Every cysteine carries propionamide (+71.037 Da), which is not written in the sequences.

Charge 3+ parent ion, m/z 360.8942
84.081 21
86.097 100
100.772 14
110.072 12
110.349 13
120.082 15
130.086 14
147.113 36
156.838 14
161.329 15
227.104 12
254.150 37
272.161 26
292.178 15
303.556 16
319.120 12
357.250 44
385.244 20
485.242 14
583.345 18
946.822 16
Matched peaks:
| m/z | ion |
|---|---|
| 86.097 | immonium L/I |
| 357.250 | y3 |
| 254.150 | b3-H2O |
| 147.113 | y1 |
| 272.161 | b3 |
| 84.081 | immonium K-NH3 |
| 385.244 | b4 |
| 583.345 | y5 |
| 292.178 | y5^2+ |
| 130.086 | y1-NH3 |
| 227.104 | int(PE) |
Top candidate: LSALLPEPLK
Conf.: 99%
Could also be: none close
PTMs: none; Formula: C51H89N11O14; Precursor error: +1.6 ppm; Share of listed intensity explained: 71%; Bonds covered: 5 of 9; Protein: Alanine--glyoxylate aminotransferase 2, mitochondrial (AGXT2, Q17QF0)

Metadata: The biological source of the sample is Bos taurus. Recorded for this sample: strain: German Holstein; material: kidney cortex and medulla; medium: total mixed ration, 15% crude protein. Proteolytic enzyme: trypsin. Instrument for these spectra: Q Exactive HF.